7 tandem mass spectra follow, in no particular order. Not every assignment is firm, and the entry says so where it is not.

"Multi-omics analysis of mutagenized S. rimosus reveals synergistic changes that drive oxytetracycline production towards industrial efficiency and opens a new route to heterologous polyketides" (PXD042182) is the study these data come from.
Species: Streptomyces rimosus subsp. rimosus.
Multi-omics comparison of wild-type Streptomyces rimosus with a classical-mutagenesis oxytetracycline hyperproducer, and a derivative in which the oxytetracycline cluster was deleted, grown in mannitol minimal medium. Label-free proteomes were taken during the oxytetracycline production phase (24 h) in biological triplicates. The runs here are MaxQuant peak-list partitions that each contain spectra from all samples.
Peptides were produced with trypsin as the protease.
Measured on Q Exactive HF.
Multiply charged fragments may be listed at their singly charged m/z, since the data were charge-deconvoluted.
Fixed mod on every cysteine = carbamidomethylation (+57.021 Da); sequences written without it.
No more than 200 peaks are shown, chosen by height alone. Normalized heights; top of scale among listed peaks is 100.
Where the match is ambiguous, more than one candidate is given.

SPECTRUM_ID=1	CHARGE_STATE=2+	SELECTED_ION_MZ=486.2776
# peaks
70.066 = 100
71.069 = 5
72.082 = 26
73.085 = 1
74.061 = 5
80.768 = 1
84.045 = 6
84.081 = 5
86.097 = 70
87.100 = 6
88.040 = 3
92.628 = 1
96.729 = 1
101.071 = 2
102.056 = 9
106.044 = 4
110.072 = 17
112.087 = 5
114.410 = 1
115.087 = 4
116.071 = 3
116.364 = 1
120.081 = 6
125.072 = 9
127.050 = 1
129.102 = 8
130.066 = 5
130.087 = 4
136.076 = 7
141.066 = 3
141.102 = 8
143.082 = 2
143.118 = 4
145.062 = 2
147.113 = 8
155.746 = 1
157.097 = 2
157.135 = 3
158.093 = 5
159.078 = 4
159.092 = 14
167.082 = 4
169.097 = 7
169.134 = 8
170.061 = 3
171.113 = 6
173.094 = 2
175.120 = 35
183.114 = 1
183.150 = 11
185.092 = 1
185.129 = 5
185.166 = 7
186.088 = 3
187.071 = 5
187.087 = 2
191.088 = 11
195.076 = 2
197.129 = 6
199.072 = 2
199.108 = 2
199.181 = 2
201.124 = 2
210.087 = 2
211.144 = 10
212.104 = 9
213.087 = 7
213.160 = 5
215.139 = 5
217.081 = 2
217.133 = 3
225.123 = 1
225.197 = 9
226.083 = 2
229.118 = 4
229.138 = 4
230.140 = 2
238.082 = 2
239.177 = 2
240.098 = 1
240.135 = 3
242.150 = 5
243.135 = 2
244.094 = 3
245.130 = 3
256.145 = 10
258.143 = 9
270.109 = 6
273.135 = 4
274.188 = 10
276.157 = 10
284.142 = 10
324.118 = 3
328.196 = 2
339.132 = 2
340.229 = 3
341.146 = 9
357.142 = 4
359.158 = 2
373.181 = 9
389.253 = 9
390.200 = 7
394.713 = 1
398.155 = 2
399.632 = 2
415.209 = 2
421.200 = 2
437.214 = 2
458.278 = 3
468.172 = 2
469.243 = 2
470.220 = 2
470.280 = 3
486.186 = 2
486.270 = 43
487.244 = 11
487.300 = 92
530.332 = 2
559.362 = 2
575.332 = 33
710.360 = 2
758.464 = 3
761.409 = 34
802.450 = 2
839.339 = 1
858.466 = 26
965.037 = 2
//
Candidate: LPWWLTR (0.98)
Chemical formula: C49H70N12O9 | Protein's organism: Streptomyces rimosus | Residues whose order the peaks leave open: L5-T6
Fragment matches:
imm. P	70.066
imm. L/I	86.097
y1	175.120
y5	761.409
y4	575.332
y6	858.466
imm. W	159.092
a2	183.150
int(PW)	284.142
int(PW-28)	256.145
b2	211.144
y3	389.253
imm. L/I isotope	87.100
int(LT-18)	197.129
y1-17	158.093
imm. P isotope	71.069
int(LT)	215.139
imm. R-17	112.087
imm. T	74.061
int(PWW)	470.220

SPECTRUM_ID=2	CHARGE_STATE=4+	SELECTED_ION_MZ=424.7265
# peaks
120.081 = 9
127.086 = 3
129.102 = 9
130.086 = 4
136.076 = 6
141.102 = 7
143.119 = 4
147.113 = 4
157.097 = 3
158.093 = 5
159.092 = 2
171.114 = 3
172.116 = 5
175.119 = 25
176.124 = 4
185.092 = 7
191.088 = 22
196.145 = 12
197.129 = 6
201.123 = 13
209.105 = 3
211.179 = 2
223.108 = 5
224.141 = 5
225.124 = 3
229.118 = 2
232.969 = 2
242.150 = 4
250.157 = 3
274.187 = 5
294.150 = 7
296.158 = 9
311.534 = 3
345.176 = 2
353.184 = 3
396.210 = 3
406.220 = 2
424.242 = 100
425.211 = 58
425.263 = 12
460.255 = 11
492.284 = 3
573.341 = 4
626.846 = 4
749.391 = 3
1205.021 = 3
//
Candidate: LQAMADKHDIIGEVR (0.90)
Chemical formula: C72H122N22O23S | Protein's organism: Streptomyces rimosus | Residues whose order the peaks leave open: L1-Q2, A3-M4, A5-I10, G12-E13
Fragment matches:
y1	175.119
y4	460.255
b3-17	296.158
y2	274.187
y1-17	158.093
b2-18	224.141
y5	573.341
y1 isotope	176.124
b2	242.150
y11^2+	626.846
b2-17	225.124

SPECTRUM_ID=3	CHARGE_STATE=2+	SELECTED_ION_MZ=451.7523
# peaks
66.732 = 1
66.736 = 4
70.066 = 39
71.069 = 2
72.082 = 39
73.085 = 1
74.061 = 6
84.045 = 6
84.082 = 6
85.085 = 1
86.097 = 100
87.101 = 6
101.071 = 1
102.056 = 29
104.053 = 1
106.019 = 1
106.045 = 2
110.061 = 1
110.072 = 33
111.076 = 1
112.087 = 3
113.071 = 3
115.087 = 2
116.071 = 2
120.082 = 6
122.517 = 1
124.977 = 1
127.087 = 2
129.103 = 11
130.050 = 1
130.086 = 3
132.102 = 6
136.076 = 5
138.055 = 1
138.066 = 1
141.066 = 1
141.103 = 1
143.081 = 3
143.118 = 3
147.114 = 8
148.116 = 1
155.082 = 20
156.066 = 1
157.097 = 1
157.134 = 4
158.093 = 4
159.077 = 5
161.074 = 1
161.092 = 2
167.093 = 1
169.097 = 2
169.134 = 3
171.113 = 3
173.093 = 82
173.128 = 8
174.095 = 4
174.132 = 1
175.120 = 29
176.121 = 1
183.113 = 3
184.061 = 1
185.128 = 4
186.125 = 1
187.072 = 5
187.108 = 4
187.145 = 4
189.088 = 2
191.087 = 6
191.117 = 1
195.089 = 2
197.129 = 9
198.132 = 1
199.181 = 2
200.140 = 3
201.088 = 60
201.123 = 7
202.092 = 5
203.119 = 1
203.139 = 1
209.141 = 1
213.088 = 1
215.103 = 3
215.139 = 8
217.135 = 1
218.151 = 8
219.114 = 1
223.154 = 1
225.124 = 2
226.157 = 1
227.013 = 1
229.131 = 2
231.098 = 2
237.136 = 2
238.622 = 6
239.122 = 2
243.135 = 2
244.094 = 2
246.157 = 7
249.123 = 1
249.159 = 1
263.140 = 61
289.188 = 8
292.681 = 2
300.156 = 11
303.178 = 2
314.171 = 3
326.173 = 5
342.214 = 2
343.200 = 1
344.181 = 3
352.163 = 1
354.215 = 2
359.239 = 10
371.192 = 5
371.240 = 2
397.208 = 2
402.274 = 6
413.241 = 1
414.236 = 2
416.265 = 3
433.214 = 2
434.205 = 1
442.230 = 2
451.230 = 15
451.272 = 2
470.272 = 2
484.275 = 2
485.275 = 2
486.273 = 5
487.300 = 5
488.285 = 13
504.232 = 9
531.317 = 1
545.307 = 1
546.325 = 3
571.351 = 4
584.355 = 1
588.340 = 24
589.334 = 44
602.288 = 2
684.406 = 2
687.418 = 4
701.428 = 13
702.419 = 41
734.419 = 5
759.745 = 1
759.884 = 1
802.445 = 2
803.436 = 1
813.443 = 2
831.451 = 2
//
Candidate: AELTEIAR (0.60); alternatively AELTELAR (0.40)
Fragment matches under the best match:
imm. L/I	86.097
a2	173.093
b2	201.088
y5	589.334
y6	702.419
imm. E	102.056
y1	175.120
y4	488.285
y3	359.239
int(LT-18)	197.129
int(LT)	215.139
y2	246.157
imm. E-18	84.045
imm. T	74.061
imm. L/I isotope	87.101
int(ELT-18)	326.173
b2 isotope	202.092
int(LT-28)	187.145
y1-17	158.093
a2 isotope	174.095
int(IA)	185.128
int(IA-28)	157.134
imm. R-17	112.087
int(ELT)	344.181
b3	314.171
int(EL-18)	225.124
y2-17	229.131
y3-17	342.214
int(TE)	231.098
y6-18	684.406
y7-18	813.443
b4-18	397.208
y7	831.451
int(EL)	243.135
y4-18	470.272
y6-17^2+	343.200
y1 isotope	176.121
int(LT-18) isotope	198.132
int(TE-18)	213.088

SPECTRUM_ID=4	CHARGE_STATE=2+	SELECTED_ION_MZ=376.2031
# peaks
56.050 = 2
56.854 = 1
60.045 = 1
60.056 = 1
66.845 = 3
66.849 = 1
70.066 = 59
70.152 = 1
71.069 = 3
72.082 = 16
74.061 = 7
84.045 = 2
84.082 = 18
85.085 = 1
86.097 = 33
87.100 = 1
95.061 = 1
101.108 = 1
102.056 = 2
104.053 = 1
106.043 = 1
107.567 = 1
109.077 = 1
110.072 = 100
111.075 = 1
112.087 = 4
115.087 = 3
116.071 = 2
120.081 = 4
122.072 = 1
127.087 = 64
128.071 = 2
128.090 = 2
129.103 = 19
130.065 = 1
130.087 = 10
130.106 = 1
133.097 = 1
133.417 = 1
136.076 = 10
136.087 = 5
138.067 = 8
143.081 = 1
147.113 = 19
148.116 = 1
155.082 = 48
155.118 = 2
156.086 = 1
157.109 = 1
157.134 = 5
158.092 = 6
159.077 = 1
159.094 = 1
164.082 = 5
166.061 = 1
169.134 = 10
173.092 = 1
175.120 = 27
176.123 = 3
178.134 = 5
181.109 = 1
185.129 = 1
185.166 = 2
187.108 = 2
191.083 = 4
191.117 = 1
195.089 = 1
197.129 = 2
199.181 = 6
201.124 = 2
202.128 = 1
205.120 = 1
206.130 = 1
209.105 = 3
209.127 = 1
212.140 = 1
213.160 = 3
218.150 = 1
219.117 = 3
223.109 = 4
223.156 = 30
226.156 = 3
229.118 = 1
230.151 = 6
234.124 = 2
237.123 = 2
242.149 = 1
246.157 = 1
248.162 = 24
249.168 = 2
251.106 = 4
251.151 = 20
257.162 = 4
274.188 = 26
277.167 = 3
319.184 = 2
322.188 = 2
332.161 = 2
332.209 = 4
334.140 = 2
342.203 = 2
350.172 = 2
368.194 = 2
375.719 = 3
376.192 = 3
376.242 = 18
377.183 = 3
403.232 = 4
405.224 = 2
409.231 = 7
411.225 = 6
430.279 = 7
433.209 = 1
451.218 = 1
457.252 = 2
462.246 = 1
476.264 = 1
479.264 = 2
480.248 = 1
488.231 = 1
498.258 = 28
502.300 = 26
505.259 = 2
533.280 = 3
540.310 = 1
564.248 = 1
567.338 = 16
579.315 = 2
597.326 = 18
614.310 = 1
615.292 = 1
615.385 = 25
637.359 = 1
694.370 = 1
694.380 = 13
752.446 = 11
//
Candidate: GPVSYTK (0.99)
Chemical formula: C34H54N8O11 | Protein's organism: Streptomyces rimosus | Residues whose order the peaks leave open: none
Fragment matches:
a2	127.087
imm. P	70.066
b2	155.082
y4	498.258
y2	248.162
y1	147.113
y1-18	129.103
y5	597.326
imm. K-17	84.082
imm. V	72.082
y6	694.380
y1-17	130.087
imm. Y	136.076
imm. T	74.061
y2-18	230.151
y3	411.225
a3	226.156
imm. P isotope	71.069
int(VSY-18)	332.161
y5-18	579.315
int(VSY)	350.172
a2 isotope	128.090
y4-18	480.248
int(VSYT)	451.218
b2 isotope	156.086
imm. K	101.108
imm. S	60.045
y1 isotope	148.116
y1-18 isotope	130.106
imm. K-17 isotope	85.085

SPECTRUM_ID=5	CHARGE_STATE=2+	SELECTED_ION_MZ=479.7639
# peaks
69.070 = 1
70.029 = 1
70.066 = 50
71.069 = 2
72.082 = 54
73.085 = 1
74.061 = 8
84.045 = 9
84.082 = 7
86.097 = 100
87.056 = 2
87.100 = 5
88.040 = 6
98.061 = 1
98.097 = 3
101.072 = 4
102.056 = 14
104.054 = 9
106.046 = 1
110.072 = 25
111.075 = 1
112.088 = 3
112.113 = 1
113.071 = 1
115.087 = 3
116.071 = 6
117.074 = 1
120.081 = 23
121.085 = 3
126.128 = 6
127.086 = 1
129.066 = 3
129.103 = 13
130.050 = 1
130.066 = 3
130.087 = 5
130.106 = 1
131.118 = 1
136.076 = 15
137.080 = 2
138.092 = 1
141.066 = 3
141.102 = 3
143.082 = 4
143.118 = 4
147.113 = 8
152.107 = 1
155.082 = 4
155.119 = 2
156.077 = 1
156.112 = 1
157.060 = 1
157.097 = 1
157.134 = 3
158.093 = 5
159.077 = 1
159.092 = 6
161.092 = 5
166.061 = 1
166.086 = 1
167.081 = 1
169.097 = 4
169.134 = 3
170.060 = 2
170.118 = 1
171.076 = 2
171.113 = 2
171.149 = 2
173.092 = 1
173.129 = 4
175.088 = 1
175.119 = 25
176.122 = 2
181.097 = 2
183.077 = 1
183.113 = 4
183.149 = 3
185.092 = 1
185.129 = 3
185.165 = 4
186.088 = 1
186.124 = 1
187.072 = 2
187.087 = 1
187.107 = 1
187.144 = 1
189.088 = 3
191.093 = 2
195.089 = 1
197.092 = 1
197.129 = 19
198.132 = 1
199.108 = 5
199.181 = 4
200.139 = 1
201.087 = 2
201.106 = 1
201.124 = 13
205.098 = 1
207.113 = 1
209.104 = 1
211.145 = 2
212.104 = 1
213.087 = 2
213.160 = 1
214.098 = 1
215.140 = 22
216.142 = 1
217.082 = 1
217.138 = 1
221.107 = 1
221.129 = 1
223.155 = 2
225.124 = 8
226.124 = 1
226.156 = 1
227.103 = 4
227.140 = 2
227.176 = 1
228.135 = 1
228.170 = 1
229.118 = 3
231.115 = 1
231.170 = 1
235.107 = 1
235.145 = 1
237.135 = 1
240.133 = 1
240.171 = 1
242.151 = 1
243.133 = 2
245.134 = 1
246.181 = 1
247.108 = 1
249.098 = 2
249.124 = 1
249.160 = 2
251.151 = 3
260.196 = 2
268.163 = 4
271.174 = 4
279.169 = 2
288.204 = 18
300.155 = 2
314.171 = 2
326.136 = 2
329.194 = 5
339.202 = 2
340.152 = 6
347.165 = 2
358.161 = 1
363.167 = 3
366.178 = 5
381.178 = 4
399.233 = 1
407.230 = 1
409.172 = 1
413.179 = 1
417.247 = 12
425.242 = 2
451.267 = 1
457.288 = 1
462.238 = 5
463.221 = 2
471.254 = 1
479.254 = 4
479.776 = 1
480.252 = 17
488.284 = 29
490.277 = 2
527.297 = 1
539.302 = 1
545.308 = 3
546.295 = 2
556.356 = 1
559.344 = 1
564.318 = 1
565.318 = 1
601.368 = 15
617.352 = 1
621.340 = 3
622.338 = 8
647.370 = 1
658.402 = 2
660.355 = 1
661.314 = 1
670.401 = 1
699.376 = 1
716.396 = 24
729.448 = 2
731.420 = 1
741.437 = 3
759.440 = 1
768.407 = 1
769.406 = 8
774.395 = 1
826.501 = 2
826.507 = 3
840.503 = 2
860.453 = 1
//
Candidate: ELDLAELR (0.99)
Chemical formula: C41H71N11O15 | Protein's organism: Streptomyces rimosus | Residues whose order the peaks leave open: E1-L2
Fragment matches:
imm. L/I	86.097
y4	488.284
y1	175.119
y6	716.396
a2	215.140
y2	288.204
y5	601.368
a1	102.056
y3	417.247
imm. E-18	84.045
b2-18	225.124
imm. D	88.040
b3-18	340.152
imm. L/I isotope	87.100
y1-17	158.093
y2-17	271.174
imm. R-17	112.088
b2	243.133
int(LAE)	314.171
int(DLA)	300.155
y1 isotope	176.122
y3-18	399.233
b3	358.161
a2 isotope	216.142
y6-17	699.376

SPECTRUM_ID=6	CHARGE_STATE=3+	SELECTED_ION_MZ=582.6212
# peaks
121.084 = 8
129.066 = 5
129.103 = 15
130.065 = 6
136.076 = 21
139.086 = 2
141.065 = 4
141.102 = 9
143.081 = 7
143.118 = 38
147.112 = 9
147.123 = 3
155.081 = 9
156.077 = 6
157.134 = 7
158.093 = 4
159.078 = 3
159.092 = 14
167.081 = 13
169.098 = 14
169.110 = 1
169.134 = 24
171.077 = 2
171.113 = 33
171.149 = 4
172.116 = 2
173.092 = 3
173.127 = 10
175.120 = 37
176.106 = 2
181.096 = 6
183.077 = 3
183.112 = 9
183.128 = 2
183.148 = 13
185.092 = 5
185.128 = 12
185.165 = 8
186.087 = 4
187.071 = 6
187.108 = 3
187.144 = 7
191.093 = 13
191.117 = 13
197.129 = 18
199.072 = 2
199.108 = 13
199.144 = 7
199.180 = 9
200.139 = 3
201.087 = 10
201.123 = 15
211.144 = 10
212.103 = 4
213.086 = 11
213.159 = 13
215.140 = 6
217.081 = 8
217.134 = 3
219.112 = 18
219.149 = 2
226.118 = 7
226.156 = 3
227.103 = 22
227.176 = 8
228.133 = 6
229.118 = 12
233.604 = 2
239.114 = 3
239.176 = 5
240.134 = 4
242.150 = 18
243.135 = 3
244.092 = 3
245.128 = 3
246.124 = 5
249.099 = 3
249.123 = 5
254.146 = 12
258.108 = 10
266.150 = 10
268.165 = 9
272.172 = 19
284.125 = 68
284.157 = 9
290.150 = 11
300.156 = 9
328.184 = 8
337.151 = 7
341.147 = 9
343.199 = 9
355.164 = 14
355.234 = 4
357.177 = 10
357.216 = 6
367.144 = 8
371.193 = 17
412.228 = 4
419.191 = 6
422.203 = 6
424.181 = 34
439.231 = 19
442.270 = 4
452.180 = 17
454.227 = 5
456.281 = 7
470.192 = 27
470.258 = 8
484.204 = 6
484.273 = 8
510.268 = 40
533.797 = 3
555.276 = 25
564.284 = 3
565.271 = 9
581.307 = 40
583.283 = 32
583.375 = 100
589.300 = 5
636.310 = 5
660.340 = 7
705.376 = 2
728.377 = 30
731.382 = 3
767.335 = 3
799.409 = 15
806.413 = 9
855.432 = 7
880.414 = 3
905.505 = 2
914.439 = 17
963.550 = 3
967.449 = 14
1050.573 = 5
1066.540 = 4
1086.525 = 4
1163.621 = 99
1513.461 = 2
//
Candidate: AVAFAEAATDAFAAYTR (0.99)
Chemical formula: C79H116N20O25 | Protein's organism: Streptomyces rimosus | Residues whose order the peaks leave open: A1-V2, F4-E6, A8-T9, F12-A13, Y15-T16
Fragment matches:
y4	510.268
a2	143.118
y1	175.120
b2	171.113
y6	728.377
imm. Y	136.076
y3	439.231
b3	242.150
y8	914.439
y7	799.409
int(AFA)	290.150
b7	660.340
int(AFAE)	419.191
y3-17	422.203
b6	589.300
y1-17	158.093
y10	1086.525
y5-17	564.284
b2 isotope	172.116

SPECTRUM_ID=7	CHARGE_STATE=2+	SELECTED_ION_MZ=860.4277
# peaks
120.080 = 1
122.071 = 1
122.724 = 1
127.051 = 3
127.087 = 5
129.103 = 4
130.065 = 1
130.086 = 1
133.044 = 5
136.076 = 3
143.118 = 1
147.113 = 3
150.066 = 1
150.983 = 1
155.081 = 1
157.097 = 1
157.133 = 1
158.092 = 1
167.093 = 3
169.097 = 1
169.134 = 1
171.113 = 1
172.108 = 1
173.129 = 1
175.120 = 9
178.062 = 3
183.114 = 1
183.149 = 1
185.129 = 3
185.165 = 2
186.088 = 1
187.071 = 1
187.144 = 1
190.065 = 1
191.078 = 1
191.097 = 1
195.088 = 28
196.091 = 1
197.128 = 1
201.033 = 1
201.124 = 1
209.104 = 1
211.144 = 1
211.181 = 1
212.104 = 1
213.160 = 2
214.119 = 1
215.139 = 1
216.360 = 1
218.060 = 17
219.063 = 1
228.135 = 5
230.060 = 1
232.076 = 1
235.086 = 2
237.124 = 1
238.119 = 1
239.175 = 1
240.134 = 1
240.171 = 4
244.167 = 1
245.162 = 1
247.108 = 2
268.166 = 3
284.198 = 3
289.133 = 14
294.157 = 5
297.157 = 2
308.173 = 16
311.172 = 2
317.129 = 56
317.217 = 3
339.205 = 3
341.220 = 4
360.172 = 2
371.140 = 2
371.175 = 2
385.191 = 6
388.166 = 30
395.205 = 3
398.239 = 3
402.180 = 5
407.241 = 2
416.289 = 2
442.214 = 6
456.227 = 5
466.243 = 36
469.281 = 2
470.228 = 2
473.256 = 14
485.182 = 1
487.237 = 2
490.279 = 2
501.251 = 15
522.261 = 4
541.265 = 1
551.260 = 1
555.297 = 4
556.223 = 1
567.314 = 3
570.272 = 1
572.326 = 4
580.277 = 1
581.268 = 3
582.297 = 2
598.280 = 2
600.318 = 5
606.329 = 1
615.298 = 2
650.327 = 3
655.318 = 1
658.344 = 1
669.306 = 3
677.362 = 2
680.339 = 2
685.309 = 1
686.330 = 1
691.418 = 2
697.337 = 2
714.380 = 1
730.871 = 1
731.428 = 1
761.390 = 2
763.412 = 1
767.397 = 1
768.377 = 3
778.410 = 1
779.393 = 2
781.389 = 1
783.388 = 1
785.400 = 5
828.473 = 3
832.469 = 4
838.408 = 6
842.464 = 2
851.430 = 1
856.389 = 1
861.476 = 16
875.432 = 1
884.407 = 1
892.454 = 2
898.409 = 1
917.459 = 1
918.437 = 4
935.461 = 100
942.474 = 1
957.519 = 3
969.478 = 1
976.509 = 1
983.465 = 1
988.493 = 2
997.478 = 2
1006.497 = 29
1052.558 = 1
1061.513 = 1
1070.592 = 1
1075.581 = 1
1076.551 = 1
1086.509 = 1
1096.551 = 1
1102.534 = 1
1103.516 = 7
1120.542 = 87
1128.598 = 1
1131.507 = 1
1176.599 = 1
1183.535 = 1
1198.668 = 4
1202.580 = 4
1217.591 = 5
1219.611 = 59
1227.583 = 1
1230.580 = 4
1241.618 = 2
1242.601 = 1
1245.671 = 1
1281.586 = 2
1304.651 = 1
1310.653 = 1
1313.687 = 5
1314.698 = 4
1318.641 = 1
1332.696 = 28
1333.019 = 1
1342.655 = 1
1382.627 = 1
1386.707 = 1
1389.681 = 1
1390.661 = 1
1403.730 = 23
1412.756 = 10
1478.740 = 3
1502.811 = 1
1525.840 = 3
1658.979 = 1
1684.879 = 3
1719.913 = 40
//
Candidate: CGVALVNAPGTVDAGYR (0.99)
Chemical formula: C73H118N22O24S | Protein's organism: Streptomyces rimosus | Residues whose order the peaks leave open: C1-G2, G15-Y16
Fragment matches:
y9	935.461
y11	1120.542
y12	1219.611
b3	317.129
y4	466.243
b4	388.166
y10	1006.497
y13	1332.696
y14	1403.730
b2	218.060
b5	501.251
a5	473.256
a3	289.133
y1	175.120
y11-17	1103.516
y8	838.408
int(PG-28)	127.087
a1	133.044
b6	600.318
b8	785.400
int(GVA)	228.135
y9-17	918.437
y12-17	1202.580
int(GVAL)	341.220
a6	572.326
int(GV-28)	129.103
int(AL)	185.129
b8-17	768.377
int(ALVN)	398.239
y5	581.268
int(VAL)	284.198
y3	395.205
imm. Y	136.076
y10-18	988.493
a4	360.172
b7-17	697.337
int(PGTVD)	470.228
int(LV)	213.160
int(LV-28)	185.165
y6	680.339
int(NA)	186.088
int(AL-28)	157.133
y9-18	917.459
y1-17	158.092
int(VA)	171.113
b2 isotope	219.063
int(VN)	214.119
int(GV)	157.097
y14-17	1386.707
a2	190.065
y7	781.389
int(TV)	201.124
int(AP)	169.097
int(PG)	155.081
y11-18	1102.534
int(VA-28)	143.118
int(PGTVDA)	541.265
y13-17^2+	658.344
int(TV-18)	183.114
int(TV-28)	173.129
y15	1502.811
precursor-18^2+	851.430
int(DA)	187.071